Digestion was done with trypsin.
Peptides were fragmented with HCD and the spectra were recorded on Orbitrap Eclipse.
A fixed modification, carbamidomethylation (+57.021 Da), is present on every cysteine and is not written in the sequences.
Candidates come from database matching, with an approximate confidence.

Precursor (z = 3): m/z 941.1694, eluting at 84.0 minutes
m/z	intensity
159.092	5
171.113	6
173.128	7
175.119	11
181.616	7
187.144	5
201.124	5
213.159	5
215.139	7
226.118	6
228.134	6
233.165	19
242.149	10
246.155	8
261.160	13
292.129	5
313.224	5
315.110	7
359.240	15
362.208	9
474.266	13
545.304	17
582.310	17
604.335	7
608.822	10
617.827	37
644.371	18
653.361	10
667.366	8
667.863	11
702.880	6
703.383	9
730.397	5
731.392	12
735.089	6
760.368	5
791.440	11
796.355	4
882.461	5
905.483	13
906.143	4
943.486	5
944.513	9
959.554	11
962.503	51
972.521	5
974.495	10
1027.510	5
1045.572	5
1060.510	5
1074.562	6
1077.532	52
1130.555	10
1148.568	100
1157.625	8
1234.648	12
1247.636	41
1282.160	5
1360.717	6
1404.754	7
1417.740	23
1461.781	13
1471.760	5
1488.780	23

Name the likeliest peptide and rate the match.
IFTIEKNIGM[+15.9949]AVAGLVADGNFVADIAR
Probability: 99%
Runners-up: none close

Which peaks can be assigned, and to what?
y1 = 175.12 | y2 = 246.16 | y3 = 359.24 | y4 = 474.27 | y5 = 545.30 | y6 = 644.37 | y7 = 791.44 | y8 = 905.48 | y9 = 962.50 | y10 = 1077.53 | y11 = 1148.57 | y12 = 1247.64 | y13 = 1360.72 | y14 = 1417.74 | y15 = 1488.78 | b2 = 261.16 | b3 = 362.21 | b5 = 604.34 | b8 = 959.55 | b10++ = 582.31 | b11 = 1234.65 | b11++ = 617.83 | b12++ = 667.37 | b13 = 1404.75 | b13++ = 702.88 | b14 = 1461.78 | b14++ = 731.39 | y10-NH3 = 1060.51 | y11-H2O = 1130.56 | y15-NH3 = 1471.76 | b11-H2O++ = 608.82 | a2 = 233.17 | internal-IG = 171.11 | internal-TI-CO = 187.14 | internal-LV = 213.16 | internal-TI = 215.14 | internal-NI = 228.13 | internal-AVA = 242.15 | b12++ 13C = 667.86 | b13++ 13C = 703.38

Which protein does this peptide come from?
Proteasome subunit alpha type-3 (Prosalpha7, Q9V5C6), residues 67 to 93.

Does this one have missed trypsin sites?
Yes; the enzyme missed 1, after K6.